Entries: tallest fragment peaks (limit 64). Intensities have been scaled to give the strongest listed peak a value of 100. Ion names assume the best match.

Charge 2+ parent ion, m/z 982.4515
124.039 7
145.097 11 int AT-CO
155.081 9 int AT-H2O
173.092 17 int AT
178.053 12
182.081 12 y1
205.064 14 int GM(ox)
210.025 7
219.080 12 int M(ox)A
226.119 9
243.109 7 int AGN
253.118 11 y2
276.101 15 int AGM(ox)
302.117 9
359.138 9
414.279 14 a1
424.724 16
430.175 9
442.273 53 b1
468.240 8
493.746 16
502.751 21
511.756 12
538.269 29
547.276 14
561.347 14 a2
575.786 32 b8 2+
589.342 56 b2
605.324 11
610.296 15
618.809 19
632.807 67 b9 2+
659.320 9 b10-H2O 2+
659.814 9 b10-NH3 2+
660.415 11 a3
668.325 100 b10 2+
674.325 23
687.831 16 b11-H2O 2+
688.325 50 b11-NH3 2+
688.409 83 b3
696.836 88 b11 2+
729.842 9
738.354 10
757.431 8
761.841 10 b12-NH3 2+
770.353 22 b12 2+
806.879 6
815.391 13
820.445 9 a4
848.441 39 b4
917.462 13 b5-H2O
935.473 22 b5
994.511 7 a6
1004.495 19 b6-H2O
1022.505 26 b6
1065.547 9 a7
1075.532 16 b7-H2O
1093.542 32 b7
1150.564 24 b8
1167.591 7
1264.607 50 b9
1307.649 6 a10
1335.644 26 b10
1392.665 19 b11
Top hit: (tmtpro)-HFVC(cam)SSAGNAGM(ox)ATAY (almost certain, 99%)
PTMs: a TMTpro tag on the N-terminus, carbamidomethylation on C4 and oxidation on M12; Monoisotopic mass: 1962.8889 Da; Precursor error: -0.2 ppm; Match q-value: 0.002; Protein: L-serine dehydratase/L-threonine deaminase (Sds, Q8VBT2); Position in protein: 59-74; Termini: one end was not made by the enzyme

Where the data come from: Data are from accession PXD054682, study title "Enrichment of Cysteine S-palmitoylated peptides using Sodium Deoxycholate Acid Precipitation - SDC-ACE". The study's record names Acyrthosiphon pisum and Mus musculus. Digestion enzyme: trypsin. Dissociation method: HCD.